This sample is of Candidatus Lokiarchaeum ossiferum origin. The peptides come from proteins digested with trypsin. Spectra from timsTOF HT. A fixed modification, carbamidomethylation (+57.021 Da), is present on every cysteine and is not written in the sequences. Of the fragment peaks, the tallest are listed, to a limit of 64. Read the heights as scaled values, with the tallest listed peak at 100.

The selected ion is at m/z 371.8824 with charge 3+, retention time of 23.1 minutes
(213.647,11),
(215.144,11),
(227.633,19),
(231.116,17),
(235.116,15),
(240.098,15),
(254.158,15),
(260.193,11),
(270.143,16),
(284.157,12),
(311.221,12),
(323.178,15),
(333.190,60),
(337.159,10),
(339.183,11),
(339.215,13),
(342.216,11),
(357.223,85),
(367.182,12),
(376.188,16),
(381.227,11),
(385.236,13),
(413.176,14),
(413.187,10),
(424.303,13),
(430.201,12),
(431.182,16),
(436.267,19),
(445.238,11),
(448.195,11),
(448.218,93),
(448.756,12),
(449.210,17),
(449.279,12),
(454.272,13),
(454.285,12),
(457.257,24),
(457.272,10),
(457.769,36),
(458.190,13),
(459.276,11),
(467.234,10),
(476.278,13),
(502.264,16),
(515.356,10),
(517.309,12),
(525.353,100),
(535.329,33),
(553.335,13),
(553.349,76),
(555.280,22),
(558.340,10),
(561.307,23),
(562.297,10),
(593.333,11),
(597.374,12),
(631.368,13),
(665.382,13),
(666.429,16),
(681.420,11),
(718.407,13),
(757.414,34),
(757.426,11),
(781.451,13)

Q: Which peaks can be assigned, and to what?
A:
333.190: y3+
448.218: y4+
561.307: y5+
757.414: y7+
457.257: y8++
357.223: b3+
454.272: b4+
553.349: b5+
666.429: b6+
781.451: b7+
430.201: y4-H2O+
431.182: y4-NH3+
448.756: y8-NH3++
339.215: b3-H2O+
436.267: b4-H2O+
535.329: b5-H2O+
525.353: a5+
254.158: internal-RP

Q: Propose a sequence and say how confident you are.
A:
#1 TVRPVIDASR | secure, 99%

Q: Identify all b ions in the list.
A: b3, b4, b5, b6 and b7.

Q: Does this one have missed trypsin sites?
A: No missed sites.